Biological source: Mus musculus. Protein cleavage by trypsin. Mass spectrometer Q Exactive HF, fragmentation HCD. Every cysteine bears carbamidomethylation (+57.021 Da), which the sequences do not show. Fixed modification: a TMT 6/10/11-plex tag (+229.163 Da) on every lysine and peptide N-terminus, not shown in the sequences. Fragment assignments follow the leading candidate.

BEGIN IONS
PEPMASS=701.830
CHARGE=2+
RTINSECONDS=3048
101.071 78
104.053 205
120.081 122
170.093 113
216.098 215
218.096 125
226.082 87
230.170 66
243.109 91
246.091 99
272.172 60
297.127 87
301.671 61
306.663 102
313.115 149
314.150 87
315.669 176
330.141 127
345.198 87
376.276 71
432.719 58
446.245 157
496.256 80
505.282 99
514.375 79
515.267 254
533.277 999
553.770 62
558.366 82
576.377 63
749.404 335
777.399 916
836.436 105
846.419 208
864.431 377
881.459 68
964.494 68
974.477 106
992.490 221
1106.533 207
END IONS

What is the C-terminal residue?
Phenylalanine (F)

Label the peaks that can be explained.
  533.277 b3
  777.399 b5
  864.431 b6
  749.404 a5
  515.267 b3-H2O
  992.490 b7
  216.098 internal SQ
  846.419 b6-H2O
  1106.533 b8
  104.053 immonium M
  446.245 b2
  330.141 internal SQN
  218.096 internal NM-CO
  120.081 immonium F
  974.477 b7-H2O
  836.436 a6
  505.282 a3
  246.091 internal NM
  243.109 internal QN
  297.127 y2
  345.198 b1
  101.071 immonium Q
  964.494 a7
  230.170 whole tag

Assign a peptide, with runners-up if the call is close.
1. DTSPFSQNMF, firm, 99%

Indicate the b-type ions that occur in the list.
b1, b2, b3, b5, b6, b7 and b8.

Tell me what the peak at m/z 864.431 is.
The peak at m/z 864.431 is the ion b6, which here means the first 6 residues (DTSPFS), charge 1+.

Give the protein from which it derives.
Complement C1r-A subcomponent (C1ra, Q8CG16), residues 631 to 640 (not unique: other genes encoding it, 1).